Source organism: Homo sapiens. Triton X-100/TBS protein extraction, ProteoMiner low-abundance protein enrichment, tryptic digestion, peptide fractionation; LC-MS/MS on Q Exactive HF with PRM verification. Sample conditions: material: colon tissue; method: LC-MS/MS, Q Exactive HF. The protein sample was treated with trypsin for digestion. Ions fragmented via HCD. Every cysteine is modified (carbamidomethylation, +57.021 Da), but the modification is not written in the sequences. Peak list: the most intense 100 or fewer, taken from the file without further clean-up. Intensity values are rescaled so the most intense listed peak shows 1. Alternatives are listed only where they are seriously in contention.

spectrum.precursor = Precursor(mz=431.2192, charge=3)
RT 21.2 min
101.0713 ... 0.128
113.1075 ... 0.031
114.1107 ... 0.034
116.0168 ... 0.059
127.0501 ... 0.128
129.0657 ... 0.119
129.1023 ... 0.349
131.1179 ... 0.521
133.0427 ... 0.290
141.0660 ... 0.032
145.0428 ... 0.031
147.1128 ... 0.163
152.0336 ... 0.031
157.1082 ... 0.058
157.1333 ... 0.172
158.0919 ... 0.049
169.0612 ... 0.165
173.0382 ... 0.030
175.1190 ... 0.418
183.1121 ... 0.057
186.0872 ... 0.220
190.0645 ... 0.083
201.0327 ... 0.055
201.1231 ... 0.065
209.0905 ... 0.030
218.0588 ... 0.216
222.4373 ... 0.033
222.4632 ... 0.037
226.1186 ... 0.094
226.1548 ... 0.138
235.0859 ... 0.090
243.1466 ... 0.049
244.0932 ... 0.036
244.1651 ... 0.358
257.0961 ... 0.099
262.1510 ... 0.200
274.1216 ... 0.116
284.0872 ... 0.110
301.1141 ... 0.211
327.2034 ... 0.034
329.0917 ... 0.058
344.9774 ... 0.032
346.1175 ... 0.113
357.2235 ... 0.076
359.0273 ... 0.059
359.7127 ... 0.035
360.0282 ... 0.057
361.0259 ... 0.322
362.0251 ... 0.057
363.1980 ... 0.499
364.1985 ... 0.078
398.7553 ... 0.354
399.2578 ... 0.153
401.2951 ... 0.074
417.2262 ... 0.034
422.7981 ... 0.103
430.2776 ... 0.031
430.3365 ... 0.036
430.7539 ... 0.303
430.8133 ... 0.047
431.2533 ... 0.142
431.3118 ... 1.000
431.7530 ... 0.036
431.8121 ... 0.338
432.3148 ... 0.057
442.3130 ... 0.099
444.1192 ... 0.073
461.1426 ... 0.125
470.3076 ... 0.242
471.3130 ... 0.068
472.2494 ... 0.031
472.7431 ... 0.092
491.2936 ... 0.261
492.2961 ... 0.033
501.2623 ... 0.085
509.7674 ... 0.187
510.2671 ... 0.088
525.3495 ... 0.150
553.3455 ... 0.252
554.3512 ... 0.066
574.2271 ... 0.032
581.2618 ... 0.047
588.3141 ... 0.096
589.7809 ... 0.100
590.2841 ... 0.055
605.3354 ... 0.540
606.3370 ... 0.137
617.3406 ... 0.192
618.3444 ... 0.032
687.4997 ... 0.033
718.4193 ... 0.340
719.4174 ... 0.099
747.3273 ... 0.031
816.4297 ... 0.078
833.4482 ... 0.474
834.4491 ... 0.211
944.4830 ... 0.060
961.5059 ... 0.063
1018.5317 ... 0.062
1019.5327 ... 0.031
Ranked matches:
1. LCGQDLNKTSR	confident, 99%
Elemental formula: C51H90N18O19S; Share of listed intensity explained: 39%; Protein's organism: Homo sapiens; Observed mass: 1290.636 Da
Peak annotations: [(175.1190, "y1 +R"), (262.1510, "y2 +S"), (363.1980, "y3 +T"), (491.2936, "y4 +K"), (605.3354, "y5 +N"), (718.4193, "y6 +L"), (359.7127, "y6++"), (833.4482, "y7 +D"), (417.2262, "y7++"), (961.5059, "y8 +Q"), (1018.5317, "y9 +G"), (509.7674, "y9++"), (589.7809, "y10++ +C"), (274.1216, "b2 +LC"), (574.2271, "b5 +GQD"), (157.1082, "y1-H2O"), (158.0919, "y1-NH3"), (588.3141, "y5-NH3"), (944.4830, "y8-NH3"), (472.2494, "y8-H2O++"), (472.7431, "y8-NH3++"), (301.1141, "internal-GQD"), (346.1175, "internal-CGQ"), (461.1426, "internal-CGQD"), (101.0713, "immonium Q"), (133.0427, "immonium C(cam)"), (364.1985, "y3 iso1"), (492.2961, "y4 iso1"), (510.2671, "y9++ iso1"), (590.2841, "y10++ iso1"), (606.3370, "y5 iso1"), (719.4174, "y6 iso1"), (834.4491, "y7 iso1"), (1019.5327, "y9 iso1")]